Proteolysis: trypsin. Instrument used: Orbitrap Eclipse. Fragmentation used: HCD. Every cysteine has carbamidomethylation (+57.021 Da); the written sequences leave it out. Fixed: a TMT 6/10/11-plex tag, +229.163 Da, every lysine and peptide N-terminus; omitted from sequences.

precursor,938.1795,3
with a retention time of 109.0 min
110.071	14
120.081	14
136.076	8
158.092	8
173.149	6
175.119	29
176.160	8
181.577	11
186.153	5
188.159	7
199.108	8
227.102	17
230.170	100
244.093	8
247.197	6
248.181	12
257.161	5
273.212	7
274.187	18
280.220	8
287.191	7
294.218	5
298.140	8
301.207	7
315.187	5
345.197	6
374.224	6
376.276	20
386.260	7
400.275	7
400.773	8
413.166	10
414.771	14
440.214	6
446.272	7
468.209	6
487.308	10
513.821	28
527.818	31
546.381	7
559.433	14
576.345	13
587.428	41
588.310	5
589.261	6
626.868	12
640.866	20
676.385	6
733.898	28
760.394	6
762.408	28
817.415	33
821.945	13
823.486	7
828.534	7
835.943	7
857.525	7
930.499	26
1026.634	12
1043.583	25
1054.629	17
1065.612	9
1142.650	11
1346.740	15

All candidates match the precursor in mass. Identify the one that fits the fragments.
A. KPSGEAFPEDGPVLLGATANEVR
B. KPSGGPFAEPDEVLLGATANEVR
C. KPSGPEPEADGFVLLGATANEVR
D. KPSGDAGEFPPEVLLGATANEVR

C fits best.

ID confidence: near certain, 99%
Labelled peaks: 120.081 (immonium F); 158.092 (y1-NH3+); 175.119 (y1+); 199.108 (internal PE-CO); 227.102 (internal PE); 230.170 (tag ion); 244.093 (internal NE); 257.161 (y2-NH3+); 274.187 (y2+); 294.218 (b1++); 298.140 (internal PEA); 386.260 (b3++); 413.166 (internal PEAD); 414.771 (b4++); 468.209 (internal PSGPE); 527.818 (b6++); 559.433 (a1+); 576.345 (b7++); 587.428 (b1+); 588.310 (y5+); 640.866 (b8++); 676.385 (b9++); 733.898 (b10++); 760.394 (y7+); 762.408 (b11++); 817.415 (y8+); 828.534 (b4+); 835.943 (b12++); 930.499 (y9+); 1026.634 (a6+); 1043.583 (y10+); 1054.629 (b6+); 1142.650 (y11+); 1346.740 (y13+)